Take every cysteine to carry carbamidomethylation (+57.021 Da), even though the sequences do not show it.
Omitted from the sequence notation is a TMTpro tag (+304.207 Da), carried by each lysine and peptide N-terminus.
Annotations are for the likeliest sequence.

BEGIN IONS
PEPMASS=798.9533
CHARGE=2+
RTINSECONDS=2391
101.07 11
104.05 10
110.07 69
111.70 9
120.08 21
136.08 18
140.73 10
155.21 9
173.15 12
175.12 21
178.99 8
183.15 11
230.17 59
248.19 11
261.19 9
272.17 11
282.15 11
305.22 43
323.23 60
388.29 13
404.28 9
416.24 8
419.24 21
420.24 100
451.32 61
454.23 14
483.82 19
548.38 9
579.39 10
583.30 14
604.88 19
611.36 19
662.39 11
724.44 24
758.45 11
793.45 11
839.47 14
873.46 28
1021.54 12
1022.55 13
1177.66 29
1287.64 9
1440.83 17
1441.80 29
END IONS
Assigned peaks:
451.32,y1+
611.36,y2+
724.44,y3+
839.47,y4+
1177.66,y7+
420.24,b1+
758.45,b4+
873.46,b5+
454.23,PLQD internal
101.07,imm(Q)
305.22,intact tag
Candidate peptides:
* DPLQDICK (prob. 99%)
PTMs: only the fixed ones; Precursor error: +5.1 ppm; Share of listed intensity explained: 38%; Bond coverage: 5 of 7; Observed mass: 1595.892 Da

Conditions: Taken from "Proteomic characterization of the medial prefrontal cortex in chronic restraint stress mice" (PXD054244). The sample was taken from Mus musculus. Recorded for this sample: material: medial prefrontal cortex. Proteins were subjected to digestion with trypsin. Acquired on Orbitrap Fusion Lumos.